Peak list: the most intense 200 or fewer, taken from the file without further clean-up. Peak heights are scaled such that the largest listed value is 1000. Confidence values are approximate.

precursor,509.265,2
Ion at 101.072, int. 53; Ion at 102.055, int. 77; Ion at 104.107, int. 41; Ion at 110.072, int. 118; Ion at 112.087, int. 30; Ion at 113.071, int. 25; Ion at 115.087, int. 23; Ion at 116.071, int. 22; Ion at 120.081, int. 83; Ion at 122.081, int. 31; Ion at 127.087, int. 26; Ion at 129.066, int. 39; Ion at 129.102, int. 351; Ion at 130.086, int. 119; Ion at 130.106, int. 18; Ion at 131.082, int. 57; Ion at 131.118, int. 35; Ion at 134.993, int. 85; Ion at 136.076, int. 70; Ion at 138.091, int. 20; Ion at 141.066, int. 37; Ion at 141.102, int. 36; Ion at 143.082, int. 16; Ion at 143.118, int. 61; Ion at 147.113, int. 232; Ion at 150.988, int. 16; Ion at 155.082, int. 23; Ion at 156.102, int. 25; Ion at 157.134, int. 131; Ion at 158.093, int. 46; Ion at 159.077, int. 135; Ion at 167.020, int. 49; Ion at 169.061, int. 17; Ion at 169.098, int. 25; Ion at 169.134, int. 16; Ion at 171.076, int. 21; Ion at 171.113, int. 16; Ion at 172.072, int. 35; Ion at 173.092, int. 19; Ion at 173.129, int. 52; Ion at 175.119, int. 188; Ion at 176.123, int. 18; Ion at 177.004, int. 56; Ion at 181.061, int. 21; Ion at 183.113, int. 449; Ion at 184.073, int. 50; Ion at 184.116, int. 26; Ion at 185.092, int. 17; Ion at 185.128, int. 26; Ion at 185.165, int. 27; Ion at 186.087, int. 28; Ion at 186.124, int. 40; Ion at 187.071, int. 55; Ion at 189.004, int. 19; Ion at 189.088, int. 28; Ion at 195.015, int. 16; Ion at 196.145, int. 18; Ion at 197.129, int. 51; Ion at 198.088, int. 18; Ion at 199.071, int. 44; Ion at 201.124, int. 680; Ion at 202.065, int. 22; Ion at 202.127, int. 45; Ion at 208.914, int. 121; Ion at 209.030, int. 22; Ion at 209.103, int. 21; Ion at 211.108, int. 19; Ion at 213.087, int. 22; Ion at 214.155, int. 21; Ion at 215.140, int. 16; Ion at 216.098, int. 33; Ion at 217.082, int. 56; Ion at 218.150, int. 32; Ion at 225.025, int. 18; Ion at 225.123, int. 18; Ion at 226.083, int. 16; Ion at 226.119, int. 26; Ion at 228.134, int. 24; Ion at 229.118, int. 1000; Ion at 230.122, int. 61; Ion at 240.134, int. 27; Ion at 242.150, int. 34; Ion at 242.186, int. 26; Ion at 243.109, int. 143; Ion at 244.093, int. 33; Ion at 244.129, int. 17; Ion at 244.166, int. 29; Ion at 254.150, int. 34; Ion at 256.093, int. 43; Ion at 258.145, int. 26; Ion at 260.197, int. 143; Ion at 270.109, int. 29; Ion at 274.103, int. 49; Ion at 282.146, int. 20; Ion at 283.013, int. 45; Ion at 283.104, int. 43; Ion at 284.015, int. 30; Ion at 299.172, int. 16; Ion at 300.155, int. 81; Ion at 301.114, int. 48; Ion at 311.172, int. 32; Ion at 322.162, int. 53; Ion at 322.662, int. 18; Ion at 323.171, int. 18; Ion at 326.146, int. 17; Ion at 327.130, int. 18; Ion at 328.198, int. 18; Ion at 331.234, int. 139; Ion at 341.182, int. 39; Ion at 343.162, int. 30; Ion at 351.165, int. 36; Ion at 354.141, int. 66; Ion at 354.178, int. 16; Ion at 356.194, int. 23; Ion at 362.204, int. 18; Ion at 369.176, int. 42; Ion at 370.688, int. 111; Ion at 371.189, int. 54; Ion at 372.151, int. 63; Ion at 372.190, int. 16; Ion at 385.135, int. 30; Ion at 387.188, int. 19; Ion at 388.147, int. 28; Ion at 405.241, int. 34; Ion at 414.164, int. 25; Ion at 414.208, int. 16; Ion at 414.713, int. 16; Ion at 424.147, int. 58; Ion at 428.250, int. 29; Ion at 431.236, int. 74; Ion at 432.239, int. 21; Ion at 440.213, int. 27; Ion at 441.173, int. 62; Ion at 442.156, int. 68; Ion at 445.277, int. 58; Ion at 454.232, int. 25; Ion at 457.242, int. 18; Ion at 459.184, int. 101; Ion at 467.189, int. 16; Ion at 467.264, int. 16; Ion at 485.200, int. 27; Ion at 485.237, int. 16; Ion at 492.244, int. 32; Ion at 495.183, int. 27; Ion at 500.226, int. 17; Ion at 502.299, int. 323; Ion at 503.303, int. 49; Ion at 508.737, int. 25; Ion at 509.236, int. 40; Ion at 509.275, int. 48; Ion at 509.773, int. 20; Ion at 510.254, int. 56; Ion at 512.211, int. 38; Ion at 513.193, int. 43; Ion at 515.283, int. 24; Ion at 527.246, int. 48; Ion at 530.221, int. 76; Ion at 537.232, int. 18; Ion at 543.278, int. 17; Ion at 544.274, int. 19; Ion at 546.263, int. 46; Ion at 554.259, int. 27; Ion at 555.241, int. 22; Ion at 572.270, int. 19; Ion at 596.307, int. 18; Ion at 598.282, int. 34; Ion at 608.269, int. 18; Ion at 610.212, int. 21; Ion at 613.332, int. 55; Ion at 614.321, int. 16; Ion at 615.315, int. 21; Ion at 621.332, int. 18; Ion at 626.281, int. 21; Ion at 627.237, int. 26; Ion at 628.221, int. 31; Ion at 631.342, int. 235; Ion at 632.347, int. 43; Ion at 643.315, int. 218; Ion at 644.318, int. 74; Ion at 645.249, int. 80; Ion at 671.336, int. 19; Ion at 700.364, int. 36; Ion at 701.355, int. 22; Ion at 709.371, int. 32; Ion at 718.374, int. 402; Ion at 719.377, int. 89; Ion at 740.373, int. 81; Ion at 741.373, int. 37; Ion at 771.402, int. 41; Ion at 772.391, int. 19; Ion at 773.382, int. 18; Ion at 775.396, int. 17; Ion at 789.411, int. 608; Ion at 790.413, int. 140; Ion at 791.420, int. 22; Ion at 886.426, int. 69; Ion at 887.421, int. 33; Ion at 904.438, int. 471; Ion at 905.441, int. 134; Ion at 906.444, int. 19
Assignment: LDASEGNALK
Certainty: 99%
Competing matches: none close
Mods: none
Matched intensity: 56%
Measured neutral mass: 1016.515 Da
Fragment annotation:
ion	m/z
b(2)	229.118
a(2)	201.124
y(8)	789.411
y(9)	904.438
y(7)	718.374
y(1)-18	129.102
y(5)	502.299
y(6)	631.342
y(1)	147.113
y(2)	260.197
GNA internal	243.109
y(8) M+1	790.413
y(3)	331.234
AS internal	159.077
y(9) M+1	905.441
AL-28 internal	157.134
y(1)-17	130.086
y(7) M+1	719.377
b(3)	300.155
imm E	102.055
y(9)-18	886.426
EGNA internal	372.151
b(2) M+1	230.122
y(4)	445.277
AS-28 internal	131.082
SE internal	217.082
DA internal	187.071
y(6)-18	613.332
DAS internal	274.103
y(5) M+1	503.303
EGN internal	301.114
NA-28 internal	158.093
a(2) M+1	202.127
SE-18 internal	199.071
EGN-18 internal	283.104
DAS-18 internal	256.093
y(6) M+1	632.347
b(4)-18	369.176
y(8)-18	771.402
AS-18 internal	141.066
y(7)-18	700.364
GN internal	172.072
y(4)-17	428.250
SE-28 internal	189.088
NA internal	186.087
SEGN internal	388.147
y(2)-18	242.186
AL internal	185.128
GNAL internal	356.194
b(6)-18	555.241
y(8) M+2	791.420
b(3)-18	282.146
b(4)	387.188
b(2)-18	211.108
y(8)-17	772.391
y(9) M+2	906.444
y(1)-18 M+1	130.106
y(6)-17	614.321
NAL internal	299.172

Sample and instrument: The sample was prepared from Macrostomum lignano. Conditions of this sample: strain: DV1. Enzymatic digestion was performed using trypsin. Acquisition: HCD on Q Exactive.